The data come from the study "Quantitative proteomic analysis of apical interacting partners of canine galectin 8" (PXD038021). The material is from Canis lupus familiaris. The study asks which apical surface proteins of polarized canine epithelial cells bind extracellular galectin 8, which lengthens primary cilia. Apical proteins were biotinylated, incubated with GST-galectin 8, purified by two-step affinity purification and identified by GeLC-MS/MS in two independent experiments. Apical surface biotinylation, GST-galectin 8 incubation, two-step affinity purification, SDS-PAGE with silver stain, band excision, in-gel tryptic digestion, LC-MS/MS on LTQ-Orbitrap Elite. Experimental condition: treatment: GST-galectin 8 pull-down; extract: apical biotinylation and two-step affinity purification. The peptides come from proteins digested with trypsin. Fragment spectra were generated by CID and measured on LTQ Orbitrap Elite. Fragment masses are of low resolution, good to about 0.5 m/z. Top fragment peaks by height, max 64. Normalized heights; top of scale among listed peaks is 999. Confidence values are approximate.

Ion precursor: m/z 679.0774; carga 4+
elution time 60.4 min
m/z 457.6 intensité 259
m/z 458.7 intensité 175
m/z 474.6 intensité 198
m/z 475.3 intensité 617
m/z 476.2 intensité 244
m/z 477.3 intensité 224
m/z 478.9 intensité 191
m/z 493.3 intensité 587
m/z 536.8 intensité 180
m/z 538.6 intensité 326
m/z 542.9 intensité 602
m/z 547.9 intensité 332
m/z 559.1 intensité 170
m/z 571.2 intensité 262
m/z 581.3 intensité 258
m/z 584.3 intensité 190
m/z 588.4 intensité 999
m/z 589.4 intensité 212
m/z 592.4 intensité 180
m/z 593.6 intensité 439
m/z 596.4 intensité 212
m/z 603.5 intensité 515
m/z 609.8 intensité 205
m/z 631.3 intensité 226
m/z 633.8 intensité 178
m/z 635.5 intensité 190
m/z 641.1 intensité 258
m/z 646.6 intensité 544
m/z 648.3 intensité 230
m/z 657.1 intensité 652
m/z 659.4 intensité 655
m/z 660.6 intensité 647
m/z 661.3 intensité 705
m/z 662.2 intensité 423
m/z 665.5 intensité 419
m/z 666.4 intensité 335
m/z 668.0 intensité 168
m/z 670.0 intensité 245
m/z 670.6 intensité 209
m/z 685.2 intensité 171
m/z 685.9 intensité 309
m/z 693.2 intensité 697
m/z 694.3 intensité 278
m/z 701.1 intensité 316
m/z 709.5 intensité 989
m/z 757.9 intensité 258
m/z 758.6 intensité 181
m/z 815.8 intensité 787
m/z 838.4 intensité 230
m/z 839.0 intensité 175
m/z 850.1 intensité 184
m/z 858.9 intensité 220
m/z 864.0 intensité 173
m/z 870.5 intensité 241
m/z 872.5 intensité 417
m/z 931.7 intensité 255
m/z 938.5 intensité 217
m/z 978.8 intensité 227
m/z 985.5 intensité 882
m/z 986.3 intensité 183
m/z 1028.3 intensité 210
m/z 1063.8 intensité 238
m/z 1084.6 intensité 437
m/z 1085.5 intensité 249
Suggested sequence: C(cam)QN(-nh3)SKLEAAVTQAEQQGEVALNDAR (outside chance); else C(cam)Q(-nh3)NSKLEAAVTQAEQQGEVALNDAR (outside chance)
These differ only in where the modification sits.
Measured neutral mass: 2712.280 Da
Peak labels (best match): 588.4 y5, 985.5 b9, 815.8 y15++, 693.2 b13++, 659.4 y6, 475.3 y4, 542.9 b10++, 493.3 b9++, 593.6 b11++, 1084.6 b10, 665.5 y12++, 701.1 y13++, 1085.5 b10 isotope, 476.2 y4 isotope, 870.5 y8-NH3, 1063.8 b20++, 978.8 b18++, 589.4 y5 isotope, 1028.3 b19++, 584.3 b5-NH3, 986.3 b9 isotope, 758.6 y7, 536.8 y10++